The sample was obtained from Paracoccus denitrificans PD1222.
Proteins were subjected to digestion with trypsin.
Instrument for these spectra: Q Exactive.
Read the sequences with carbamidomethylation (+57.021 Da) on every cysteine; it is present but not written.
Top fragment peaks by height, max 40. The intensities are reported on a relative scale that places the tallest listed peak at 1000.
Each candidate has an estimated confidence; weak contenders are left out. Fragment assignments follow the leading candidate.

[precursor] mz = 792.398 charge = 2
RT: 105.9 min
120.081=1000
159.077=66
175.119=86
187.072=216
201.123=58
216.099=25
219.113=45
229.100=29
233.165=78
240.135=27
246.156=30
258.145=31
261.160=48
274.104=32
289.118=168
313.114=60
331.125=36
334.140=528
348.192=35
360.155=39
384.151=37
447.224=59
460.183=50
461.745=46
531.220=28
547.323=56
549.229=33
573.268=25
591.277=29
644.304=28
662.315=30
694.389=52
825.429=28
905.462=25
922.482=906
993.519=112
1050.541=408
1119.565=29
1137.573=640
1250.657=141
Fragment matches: 175.119 -> y(1) +R, 246.156 -> y(2) +A, 547.323 -> y(5) +STL, 694.389 -> y(6) +F, 825.429 -> y(7) +M, 922.482 -> y(8) +P, 461.745 -> y(8)^2, 993.519 -> y(9) +A, 1050.541 -> y(10) +G, 1137.573 -> y(11) +S, 1250.657 -> y(12) +L, 187.072 -> b(2) +DA, 334.140 -> b(3) +F, 447.224 -> b(4) +L, 591.277 -> b(6) +SG, 662.315 -> b(7) +A, 905.462 -> y(8)-17, 1119.565 -> y(11)-18, 573.268 -> b(6)-18, 644.304 -> b(7)-18, 159.077 -> a(2), 201.123 -> internal LS, 216.099 -> internal SGA, 219.113 -> internal AF, 229.100 -> internal PM, 233.165 -> internal FL-28, 240.135 -> internal LSG-18, 258.145 -> internal LSG, 261.160 -> internal FL, 348.192 -> internal FLS, 120.081 -> imm(F)
Hits:
  DAFLSGAPMFSTLAR (confidence 0.99)
Theoretical neutral mass: 1582.7814 Da
Share of listed intensity explained: 91%
Cleavages seen: 11 of 14
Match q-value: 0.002
Protein: Acylneuraminate cytidylyltransferase (Pden_0087, A1AY60)
Measured neutral mass: 1582.781 Da